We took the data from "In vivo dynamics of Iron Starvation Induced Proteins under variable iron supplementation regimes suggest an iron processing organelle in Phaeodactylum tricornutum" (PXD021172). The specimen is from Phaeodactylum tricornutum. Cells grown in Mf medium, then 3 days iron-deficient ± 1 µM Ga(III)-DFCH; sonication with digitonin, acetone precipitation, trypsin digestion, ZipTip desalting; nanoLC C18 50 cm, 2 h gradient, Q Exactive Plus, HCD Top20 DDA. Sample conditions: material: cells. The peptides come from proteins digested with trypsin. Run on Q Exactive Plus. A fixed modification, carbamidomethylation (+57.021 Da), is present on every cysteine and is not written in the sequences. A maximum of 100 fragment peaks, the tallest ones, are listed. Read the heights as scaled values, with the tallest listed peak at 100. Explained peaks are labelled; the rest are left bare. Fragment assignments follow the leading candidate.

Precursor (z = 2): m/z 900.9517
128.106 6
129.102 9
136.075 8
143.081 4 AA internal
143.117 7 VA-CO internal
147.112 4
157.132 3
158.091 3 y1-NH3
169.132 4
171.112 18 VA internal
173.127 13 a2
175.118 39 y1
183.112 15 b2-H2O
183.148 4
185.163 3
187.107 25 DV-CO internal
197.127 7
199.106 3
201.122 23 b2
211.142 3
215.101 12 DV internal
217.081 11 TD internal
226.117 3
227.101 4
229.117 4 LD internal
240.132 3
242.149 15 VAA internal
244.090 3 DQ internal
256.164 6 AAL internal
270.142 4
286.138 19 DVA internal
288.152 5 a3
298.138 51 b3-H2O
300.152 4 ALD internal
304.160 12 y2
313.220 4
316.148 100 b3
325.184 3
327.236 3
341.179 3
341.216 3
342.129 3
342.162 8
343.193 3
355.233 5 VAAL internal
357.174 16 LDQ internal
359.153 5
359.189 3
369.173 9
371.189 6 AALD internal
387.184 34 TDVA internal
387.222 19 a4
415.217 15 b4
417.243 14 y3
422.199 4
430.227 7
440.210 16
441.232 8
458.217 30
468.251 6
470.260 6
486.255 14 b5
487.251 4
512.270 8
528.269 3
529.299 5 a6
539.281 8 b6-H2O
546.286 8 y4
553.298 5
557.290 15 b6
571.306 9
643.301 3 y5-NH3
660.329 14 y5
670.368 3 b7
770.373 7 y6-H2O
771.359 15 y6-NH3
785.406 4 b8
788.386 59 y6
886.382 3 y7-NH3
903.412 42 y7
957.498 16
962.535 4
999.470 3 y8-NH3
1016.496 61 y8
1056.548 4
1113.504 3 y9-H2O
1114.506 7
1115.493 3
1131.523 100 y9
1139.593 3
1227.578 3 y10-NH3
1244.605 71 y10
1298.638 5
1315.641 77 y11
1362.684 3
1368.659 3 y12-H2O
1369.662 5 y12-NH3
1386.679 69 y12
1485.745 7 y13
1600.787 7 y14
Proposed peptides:
1. VTDVAALDLDQNELER (99%)
Modifications: none
Error: -0.7 ppm
Cleavages seen: 14 of 15
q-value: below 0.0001
Protein: Uncharacterized protein (PTTT1_LOCUS39333, A0A8J9X6E8)
Order taken from the database: V1-T2